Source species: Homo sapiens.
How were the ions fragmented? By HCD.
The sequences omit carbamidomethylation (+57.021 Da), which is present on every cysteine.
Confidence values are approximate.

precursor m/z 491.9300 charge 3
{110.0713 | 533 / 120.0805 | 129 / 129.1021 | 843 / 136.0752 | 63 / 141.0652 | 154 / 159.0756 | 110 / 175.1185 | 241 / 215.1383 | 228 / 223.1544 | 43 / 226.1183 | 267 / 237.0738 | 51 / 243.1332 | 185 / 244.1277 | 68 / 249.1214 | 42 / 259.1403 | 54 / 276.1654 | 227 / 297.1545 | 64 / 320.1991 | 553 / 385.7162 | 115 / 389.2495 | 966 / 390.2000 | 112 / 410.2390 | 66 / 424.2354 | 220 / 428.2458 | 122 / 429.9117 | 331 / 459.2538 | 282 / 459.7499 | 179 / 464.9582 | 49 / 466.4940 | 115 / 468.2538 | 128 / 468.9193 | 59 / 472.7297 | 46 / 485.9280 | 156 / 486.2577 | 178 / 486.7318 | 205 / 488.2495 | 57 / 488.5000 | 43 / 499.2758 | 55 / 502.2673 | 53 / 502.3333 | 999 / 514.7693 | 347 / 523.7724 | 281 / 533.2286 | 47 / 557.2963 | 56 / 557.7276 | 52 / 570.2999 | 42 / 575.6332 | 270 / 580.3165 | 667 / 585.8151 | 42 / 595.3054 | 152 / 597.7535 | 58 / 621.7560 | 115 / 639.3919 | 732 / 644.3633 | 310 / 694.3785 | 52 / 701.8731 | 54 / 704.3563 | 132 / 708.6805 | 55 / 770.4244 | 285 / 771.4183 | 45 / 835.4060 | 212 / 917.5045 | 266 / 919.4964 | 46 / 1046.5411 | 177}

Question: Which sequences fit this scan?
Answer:
1. ADKLEFMHILTR, high

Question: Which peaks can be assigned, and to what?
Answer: Imm-H = 110.0713, Imm-F = 120.0805, a2 = 159.0756, y1 = 175.1185, int(LT) = 215.1383, int(LE) = 243.1332, int(DK) = 244.1277, y2-17 = 259.1403, y2 = 276.1654, b3-18 = 297.1545, y5^2 = 320.1991, y6^2 = 385.7162, y3 = 389.2495, int(LEF) = 390.2000, b4-18 = 410.2390, b4 = 428.2458, y10^3 = 429.9117, y7^2 = 459.2538, y11^3 = 468.2538, precursor-18^3 = 485.9280, precursor-17^3 = 486.2577, b8^2 = 486.7318, y4 = 502.3333, y8-18^2 = 514.7693, y8^2 = 523.7724, b5 = 557.2963, y9^2 = 580.3165, y5 = 639.3919, y10^2 = 644.3633, y11^2 = 701.8731, b6 = 704.3563, y6 = 770.4244, b7 = 835.4060, y7 = 917.5045, y8 = 1046.5411